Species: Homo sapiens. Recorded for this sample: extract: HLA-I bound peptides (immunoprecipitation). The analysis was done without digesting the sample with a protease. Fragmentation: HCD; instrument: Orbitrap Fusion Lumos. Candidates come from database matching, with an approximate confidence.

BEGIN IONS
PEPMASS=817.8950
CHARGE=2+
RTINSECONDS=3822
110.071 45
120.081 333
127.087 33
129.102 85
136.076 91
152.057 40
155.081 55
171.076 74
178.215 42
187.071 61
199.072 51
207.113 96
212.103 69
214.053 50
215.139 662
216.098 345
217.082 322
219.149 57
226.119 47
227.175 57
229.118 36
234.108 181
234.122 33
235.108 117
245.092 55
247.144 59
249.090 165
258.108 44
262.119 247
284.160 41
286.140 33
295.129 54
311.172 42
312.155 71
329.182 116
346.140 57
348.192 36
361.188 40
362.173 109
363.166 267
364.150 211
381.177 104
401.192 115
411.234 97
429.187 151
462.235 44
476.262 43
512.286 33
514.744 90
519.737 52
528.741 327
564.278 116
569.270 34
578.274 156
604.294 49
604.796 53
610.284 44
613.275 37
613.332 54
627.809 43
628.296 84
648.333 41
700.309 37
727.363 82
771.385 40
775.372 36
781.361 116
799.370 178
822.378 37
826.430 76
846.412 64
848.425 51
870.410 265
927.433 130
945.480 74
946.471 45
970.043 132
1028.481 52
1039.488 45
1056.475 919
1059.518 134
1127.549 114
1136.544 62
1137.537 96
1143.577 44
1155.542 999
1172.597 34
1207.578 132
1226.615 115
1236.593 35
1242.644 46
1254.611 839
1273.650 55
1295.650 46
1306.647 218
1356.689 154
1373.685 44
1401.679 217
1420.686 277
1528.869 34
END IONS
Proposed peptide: SFGHPSSVAGEVVFNT
Confidence: 99%
Mods: none | Calculated monoisotopic mass: 1633.7736 Da | Precursor error: +1.1 ppm | Intensity explained: 62% | Taxon: Homo sapiens
Fragment assignments:
- y2, 234.11
- y3, 381.18
- b2, 235.11
- b4, 429.19
- b6, 613.28
- b7, 700.31
- b8, 799.37
- b9, 870.41
- b10, 927.43
- b11, 1056.48
- b11^2, 528.74
- b12, 1155.54
- b12^2, 578.27
- b13, 1254.61
- b13^2, 627.81
- b14, 1401.68
- y2-H2O, 216.10
- y2-NH3, 217.08
- y3-H2O, 363.17
- y3-NH3, 364.15
- y4-H2O, 462.24
- b8-H2O, 781.36
- b11-H2O^2, 519.74
- b12-H2O, 1137.54
- b12-H2O^2, 569.27
- b13-H2O, 1236.59
- a2, 207.11
- a4, 401.19
- a11, 1028.48
- a12, 1127.55
- a13, 1226.62
- a14, 1373.69
- int GE, 187.07
- int VF-CO, 219.15
- int EV, 229.12
- int FN-CO, 234.12
- int VF, 247.14
- int AGE, 258.11
- int FN, 262.12
- int GEV, 286.14
- int VFN, 361.19
- imm H, 110.07
- imm F, 120.08